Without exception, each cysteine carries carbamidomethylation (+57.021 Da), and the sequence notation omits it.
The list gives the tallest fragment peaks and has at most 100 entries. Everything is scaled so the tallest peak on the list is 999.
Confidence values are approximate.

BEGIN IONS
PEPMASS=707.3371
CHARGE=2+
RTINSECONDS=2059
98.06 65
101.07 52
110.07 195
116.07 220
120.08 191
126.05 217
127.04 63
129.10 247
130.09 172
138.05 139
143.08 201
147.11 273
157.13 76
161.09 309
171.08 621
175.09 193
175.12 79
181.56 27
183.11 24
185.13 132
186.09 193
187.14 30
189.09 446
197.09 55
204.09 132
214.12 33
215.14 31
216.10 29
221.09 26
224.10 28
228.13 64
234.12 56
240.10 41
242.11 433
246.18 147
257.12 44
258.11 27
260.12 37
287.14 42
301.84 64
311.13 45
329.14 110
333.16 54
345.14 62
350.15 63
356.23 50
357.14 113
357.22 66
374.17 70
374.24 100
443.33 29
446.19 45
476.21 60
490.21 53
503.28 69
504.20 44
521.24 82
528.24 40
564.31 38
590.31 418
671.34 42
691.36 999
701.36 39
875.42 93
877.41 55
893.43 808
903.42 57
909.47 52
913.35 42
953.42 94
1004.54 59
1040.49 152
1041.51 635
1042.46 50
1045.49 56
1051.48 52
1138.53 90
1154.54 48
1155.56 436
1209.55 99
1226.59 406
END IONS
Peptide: STANFW(ox)TSEQVK
Est. probability: 90%
Not ruled out: n/a
Precursor mass error: +1.7 ppm
Explained intensity: 56%
Bonds covered: 10 of 11
Species: Sordaria macrospora
Precursor neutral mass: 1412.660 Da
Matched peaks: immonium Q = 101.07, immonium F = 120.08, y1-H2O = 129.10, y1-NH3 = 130.09, y1 = 147.11, a2 = 161.09, b2-H2O = 171.08, internal-AN = 186.09, b2 = 189.09, internal-QV = 228.13, internal-EQ-H2O = 240.10, b3-H2O = 242.11, y2 = 246.18, internal-EQ = 258.11, b3 = 260.12, internal-TAN = 287.14, internal-SEQ = 345.14, internal-FW(ox) = 350.15, y3-H2O = 356.23, b4-NH3 = 357.14, y3-NH3 = 357.22, b4 = 374.17, y3 = 374.24, y4 = 503.28, b5-NH3 = 504.20, b5 = 521.24, y5 = 590.31, y6 = 691.36, y7-H2O = 875.42, y7 = 893.43, y9 = 1154.54

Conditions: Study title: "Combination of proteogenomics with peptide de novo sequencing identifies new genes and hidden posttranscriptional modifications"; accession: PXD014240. The material is from Sordaria macrospora. Recorded for this sample: strain: R19027 (wild type); genotype: wild type; genome: PRJNA391581; material: mycelium; time: 7 days; medium: BMM liquid medium; method: trypsin digestion, pH 8. Proteins were cut into peptides with trypsin.